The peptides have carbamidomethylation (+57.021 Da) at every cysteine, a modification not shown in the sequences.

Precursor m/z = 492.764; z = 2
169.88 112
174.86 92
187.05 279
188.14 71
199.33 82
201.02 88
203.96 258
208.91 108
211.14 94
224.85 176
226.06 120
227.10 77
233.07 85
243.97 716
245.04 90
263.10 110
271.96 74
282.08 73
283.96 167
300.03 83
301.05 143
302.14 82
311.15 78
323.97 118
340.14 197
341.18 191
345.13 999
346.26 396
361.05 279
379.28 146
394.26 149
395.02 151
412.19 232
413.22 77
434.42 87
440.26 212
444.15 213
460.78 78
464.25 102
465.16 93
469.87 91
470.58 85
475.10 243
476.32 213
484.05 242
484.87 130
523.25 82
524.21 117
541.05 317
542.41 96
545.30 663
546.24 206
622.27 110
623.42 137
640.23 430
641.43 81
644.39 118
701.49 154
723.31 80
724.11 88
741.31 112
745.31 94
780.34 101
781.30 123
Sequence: WN[Ammonia-loss]GVTVTPK
Confidence in the match: moderate, 75%
Alternatives: none of these (very weak, 25%)
Measured neutral mass: 983.513 Da
What each peak is: 243.97 (y2), 345.13 (y3), 444.15 (y4), 545.30 (y5), 644.39 (y6), 701.49 (y7), 283.96 (b2), 440.26 (b4), 541.05 (b5), 640.23 (b6), 741.31 (b7), 323.97 (b3-NH3), 523.25 (b5-H2O), 524.21 (b5-NH3), 622.27 (b6-H2O), 723.31 (b7-H2O), 546.24 (y5 13C), 641.43 (b6 13C)

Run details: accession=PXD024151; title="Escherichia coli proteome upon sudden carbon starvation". Source species: Escherichia coli. Recorded for this sample: material: cells. The protein sample was treated with trypsin for digestion. Instrument: LTQ Orbitrap Elite; fragmentation: CID. Low-resolution MS/MS; allow 0.5 m/z on fragment masses.